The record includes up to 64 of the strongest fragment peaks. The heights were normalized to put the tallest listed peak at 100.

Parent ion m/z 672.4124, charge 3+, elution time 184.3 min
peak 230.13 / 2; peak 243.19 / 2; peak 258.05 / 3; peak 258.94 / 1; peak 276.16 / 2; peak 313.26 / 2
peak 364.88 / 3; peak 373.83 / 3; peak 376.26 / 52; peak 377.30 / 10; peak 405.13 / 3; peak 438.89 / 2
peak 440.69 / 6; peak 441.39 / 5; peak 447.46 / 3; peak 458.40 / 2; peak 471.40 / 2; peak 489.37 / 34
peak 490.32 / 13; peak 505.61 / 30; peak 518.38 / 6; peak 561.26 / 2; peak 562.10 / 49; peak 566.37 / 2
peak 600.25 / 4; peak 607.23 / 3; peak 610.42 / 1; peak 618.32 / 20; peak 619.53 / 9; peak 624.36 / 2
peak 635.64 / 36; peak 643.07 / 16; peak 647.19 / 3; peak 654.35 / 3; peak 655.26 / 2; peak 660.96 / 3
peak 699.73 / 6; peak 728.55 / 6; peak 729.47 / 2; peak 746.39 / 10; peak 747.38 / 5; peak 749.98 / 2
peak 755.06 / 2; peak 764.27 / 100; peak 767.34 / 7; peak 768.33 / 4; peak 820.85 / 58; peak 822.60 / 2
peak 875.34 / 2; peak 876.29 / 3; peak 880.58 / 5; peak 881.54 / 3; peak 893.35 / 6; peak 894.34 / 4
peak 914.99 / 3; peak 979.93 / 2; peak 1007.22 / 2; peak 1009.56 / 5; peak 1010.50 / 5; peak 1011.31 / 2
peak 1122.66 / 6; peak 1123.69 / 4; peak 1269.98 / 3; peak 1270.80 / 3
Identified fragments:
y1 376.26
y2 489.37
y3 618.32
y4 746.39
y4(2+) 373.83
y5 893.35
b4 654.35
b5 767.34
b6 880.58
b6(2+) 440.69
b7 1009.56
b7(2+) 505.61
b8 1122.66
b8(2+) 562.10
b9(2+) 635.64
b11(2+) 764.27
b12(2+) 820.85
y3-18 600.25
y1 iso1 377.30
y2 iso1 490.32
y4 iso1 747.38
b5 iso1 768.33
b6 iso1 881.54
y5 iso1 894.34
b8 iso1 1123.69
Best hit: (tmt)-EVPVLLELFQELK(tmt) [99%]
Elemental formula: C90[13C]8H161N17[15N]2O25; Calculated monoisotopic mass: 2014.2120 Da; Precursor error: +1.7 ppm; Share of listed intensity explained: 80%; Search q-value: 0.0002; Measured neutral mass: 2014.215 Da; Order not fixed by the main ion series: E1-V4

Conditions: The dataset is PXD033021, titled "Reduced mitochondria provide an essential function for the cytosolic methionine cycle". In terms of species, the sample is from Paratrimastix pyriformis. The sample: material: cells; tmt channels: differential centrifugation subcellular fractions (LOPIT). enzyme=trypsin. Fragmentation was carried out by CID, with Orbitrap Fusion as the instrument. Fragment tolerance: 0.5 m/z.